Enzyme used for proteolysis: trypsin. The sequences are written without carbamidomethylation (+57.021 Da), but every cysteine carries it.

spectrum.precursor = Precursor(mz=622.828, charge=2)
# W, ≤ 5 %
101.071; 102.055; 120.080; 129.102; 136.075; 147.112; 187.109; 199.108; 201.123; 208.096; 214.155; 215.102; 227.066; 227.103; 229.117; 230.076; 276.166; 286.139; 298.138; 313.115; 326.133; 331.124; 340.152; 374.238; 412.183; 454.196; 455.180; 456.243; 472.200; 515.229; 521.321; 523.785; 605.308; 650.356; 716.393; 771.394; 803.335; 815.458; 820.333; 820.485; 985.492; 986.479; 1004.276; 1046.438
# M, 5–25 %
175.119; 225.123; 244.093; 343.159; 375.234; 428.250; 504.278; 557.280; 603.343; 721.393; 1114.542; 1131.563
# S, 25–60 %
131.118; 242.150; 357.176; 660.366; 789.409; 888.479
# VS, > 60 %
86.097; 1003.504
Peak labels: 175.119 (y(1) +R) | 276.166 (y(2) +T) | 375.234 (y(3) +V) | 504.278 (y(4) +E) | 603.343 (y(5) +V) | 660.366 (y(6) +G) | 789.409 (y(7) +E) | 888.479 (y(8) +V) | 1003.504 (y(9) +N(+0.98)) | 1131.563 (y(10) +Q) | 242.150 (b(2) +IQ) | 357.176 (b(3) +N(+0.98)) | 456.243 (b(4) +V) | 771.394 (y(7)-18) | 985.492 (y(9)-18) | 986.479 (y(9)-17) | 1114.542 (y(10)-17) | 557.280 (y(10)-18^2) | 225.123 (b(2)-17) | 340.152 (b(3)-17) | 214.155 (a(2)) | 428.250 (a(4)) | 187.109 (internal N(+0.98)V-28) | 201.123 (internal VT) | 215.102 (internal N(+0.98)V) | 229.117 (internal VE) | 244.093 (internal QN(+0.98)) | 286.139 (internal VEG) | 343.159 (internal QN(+0.98)V) | 472.200 (internal QN(+0.98)VE) | 86.097 (imm(L/I)) | 101.071 (imm(Q)) | 102.055 (imm(E))
Proposed sequence: IQN(+0.98)VEGVEVTR
Probability: 0.99
Molecular formula: C52H89N15O20
Monoisotopic mass: 1243.6408 Da
Cleavages seen: 10 of 10
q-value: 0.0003
Residues the ladder does not order: none